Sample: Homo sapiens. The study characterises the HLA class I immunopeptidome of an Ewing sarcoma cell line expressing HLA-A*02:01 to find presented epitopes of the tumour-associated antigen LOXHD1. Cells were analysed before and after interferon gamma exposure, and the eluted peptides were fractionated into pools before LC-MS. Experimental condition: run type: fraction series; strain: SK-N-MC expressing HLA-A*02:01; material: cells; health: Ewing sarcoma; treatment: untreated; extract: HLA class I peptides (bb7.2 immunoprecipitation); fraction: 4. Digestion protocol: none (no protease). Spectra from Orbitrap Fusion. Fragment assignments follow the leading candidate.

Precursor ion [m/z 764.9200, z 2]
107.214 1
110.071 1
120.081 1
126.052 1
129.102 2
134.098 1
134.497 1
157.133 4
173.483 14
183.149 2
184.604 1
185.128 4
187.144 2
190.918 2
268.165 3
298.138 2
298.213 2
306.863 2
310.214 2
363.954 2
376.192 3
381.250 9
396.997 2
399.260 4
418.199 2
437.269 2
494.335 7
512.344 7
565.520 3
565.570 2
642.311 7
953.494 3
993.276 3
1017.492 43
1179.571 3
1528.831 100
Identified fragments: 376.19 y3 | 1017.49 y9 | 185.13 b2 | 298.21 b3 | 399.26 b4 | 512.34 b5 | 953.49 y9-CH4SO | 381.25 b4-H2O | 494.34 b5-H2O | 157.13 a2 | 1528.83 precursor | 298.14 int. PEA | 642.31 int. PEAEKS
Proposed sequence: ALLTIPEAEKSPLM(ox) [high]
Mods: oxidation on M14
Molecular formula: C68H117N15O22S
Intensity explained: 78%
Cleavages seen: 5 of 13
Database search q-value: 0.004
Source protein: Cullin-associated NEDD8-dissociated protein 1 (CAND1, Q86VP6)
Location: 1182-1195
Protein's organism: Homo sapiens
Precursor neutral mass: 1527.825 Da
Residues whose order the peaks leave open: A1-L2, P6-S11, P12-M14